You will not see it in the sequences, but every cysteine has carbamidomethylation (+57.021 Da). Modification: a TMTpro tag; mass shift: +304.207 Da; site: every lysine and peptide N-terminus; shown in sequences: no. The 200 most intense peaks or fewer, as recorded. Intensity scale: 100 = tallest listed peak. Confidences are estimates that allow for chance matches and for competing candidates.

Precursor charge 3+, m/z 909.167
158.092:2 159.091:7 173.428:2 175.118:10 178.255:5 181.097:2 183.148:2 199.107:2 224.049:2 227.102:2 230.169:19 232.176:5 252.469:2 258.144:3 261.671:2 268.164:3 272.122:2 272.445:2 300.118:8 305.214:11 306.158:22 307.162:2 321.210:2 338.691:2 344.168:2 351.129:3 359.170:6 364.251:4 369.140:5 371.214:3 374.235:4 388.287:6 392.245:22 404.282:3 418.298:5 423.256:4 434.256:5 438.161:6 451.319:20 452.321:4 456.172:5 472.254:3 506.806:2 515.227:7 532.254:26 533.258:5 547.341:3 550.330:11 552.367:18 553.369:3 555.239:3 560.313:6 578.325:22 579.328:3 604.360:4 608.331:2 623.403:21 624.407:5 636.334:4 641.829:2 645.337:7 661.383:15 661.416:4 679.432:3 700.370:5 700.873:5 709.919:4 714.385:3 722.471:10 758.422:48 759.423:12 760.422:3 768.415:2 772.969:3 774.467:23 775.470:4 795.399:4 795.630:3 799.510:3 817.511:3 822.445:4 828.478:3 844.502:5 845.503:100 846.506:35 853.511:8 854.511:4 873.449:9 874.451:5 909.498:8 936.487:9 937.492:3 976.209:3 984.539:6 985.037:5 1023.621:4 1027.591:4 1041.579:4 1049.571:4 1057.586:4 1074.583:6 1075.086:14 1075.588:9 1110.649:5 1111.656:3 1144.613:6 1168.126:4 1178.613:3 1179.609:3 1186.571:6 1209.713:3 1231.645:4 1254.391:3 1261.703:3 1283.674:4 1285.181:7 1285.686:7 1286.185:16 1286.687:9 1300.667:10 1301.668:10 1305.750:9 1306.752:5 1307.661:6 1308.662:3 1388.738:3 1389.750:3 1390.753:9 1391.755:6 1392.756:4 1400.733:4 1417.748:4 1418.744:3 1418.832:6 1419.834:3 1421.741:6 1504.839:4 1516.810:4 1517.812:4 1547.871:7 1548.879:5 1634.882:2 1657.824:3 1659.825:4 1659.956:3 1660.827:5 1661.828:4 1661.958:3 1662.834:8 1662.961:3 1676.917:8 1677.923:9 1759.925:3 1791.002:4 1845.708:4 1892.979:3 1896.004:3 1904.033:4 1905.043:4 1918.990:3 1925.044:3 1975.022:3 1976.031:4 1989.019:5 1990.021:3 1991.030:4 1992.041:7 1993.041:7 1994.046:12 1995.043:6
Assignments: y1 +R = 175.118 | y2 +M = 306.158 | y4 +PE = 532.254 | y5 +L = 645.337 | y6 +L = 758.422 | y7 +D = 873.449 | y8 +K = 1305.750 | y9 +I = 1418.832 | y9²⁺ = 709.919 | y10 +E = 1547.871 | y11 +E = 1676.917 | y13 +NL = 1904.033 | y15²⁺ +PF = 1074.583 | b1 +S = 392.245 | b2 +W = 578.325 | b4 +PF = 822.445 | b5 +N = 936.487 | b6 +L = 1049.571 | b7 +E = 1178.613 | b8 +E = 1307.661 | b11²⁺ +IKD = 984.539 | y1-NH3 = 158.092 | y4-NH3 = 515.227 | b2-H2O = 560.313 | a1 = 364.251 | a2 = 550.330 | internal PFN = 359.170 | internal PFNL = 472.254 | internal IKD = 661.416 | Imm-W = 159.091 | cleaved tag = 305.214 | y2 M+1 = 307.162 | y4 M+1 = 533.258 | b2 M+1 = 579.328 | y6 M+1 = 759.423 | y6 M+2 = 760.422 | y7 M+1 = 874.451 | b5 M+1 = 937.492 | b11²⁺ M+1 = 985.037 | y15²⁺ M+1 = 1075.086 | y15²⁺ M+2 = 1075.588 | b7 M+1 = 1179.609 | y8 M+1 = 1306.752 | b8 M+1 = 1308.662 | y9 M+1 = 1419.834 | y10 M+1 = 1548.879 | y11 M+1 = 1677.923 | y13 M+1 = 1905.043
First choice: SWPFNLEEIKDLLPEMR, very strong, 99%
Mods: only the fixed ones
Molecular formula: C113[13C]14H199N25[15N]4O34S
Monoisotopic mass: 2724.4806 Da
Bond coverage: 14 of 16
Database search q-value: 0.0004
Protein: Ribonuclease T2 (RNASET2, O00584)
Residues whose order the peaks leave open: P3-F4, P14-E15

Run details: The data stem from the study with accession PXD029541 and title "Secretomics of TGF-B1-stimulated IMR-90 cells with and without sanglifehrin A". This one is from Homo sapiens. Recorded for this sample: strain: IMR-90; material: lung fibroblast culture supernatant (secretome); method: TMT multiplexed, Orbitrap Fusion Lumos; extract: tryptic peptides. The digest was prepared with trypsin.